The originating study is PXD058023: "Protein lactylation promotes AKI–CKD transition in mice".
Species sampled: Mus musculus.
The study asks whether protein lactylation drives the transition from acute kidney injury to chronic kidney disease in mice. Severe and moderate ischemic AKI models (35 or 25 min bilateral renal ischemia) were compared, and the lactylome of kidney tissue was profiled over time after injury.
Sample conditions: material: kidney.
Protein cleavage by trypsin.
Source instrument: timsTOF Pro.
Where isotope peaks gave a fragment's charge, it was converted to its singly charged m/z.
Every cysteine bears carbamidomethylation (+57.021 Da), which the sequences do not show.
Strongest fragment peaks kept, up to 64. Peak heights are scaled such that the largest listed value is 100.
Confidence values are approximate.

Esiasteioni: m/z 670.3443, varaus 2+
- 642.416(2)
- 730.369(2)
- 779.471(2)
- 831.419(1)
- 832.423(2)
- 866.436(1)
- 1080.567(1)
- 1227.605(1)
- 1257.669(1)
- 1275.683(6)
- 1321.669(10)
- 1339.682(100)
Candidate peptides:
  EM(+15.99)HFHPK(+86.04)ALK - 0.30
  EM(+15.99)HFHPKALK(+86.04) - 0.10
These differ only in where the modification sits.
Measured neutral mass: 1338.674 Da
Ion assignments (top candidate): 642.416 [y5]; 779.471 [y6]; 1339.682 [prec]